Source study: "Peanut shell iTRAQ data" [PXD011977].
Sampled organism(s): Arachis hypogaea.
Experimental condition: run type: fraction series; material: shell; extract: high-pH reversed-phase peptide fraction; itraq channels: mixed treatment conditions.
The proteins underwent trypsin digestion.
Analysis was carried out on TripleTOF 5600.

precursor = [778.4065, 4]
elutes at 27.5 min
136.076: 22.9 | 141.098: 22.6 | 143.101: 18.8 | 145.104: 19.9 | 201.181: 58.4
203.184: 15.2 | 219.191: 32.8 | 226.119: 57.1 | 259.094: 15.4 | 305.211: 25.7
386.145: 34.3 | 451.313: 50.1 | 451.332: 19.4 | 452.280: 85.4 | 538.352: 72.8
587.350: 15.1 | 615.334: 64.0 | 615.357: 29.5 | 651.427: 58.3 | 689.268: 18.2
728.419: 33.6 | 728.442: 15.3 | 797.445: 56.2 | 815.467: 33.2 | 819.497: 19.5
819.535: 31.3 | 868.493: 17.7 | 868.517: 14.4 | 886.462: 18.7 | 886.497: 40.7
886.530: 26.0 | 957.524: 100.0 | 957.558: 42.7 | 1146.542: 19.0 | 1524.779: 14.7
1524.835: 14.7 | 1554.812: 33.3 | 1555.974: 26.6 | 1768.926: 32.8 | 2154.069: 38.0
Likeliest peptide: (+304.21)-FYLSAAPQC(+57.02)PFPDHNQNPALSK(+304.21) [near certain, 99%]
Modifications: an iTRAQ 8-plex tag on the N-terminus, carbamidomethylation on C9 and an iTRAQ 8-plex tag on K22; Elemental formula: C127[13C]14H212N36[15N]2O39S; Mass error: +2.1 ppm; Intensity explained: 64%; Order taken from the database: P7-C9, P10-F11, P12-N17, P18-A19
Fragment annotation:
957.524	b6
452.280	b1
538.352	y2
615.334	b2
651.427	y3
226.119	int(PQ)
797.445	b4-H2O
451.313	y1
886.497	b5
2154.069	y16
728.419	b3
815.467	b4
1768.926	y13
819.535	y5
305.211	whole tag
136.076	imm(Y)
1146.542	b17^2
868.493	b5-H2O
587.350	a2
1524.835	y11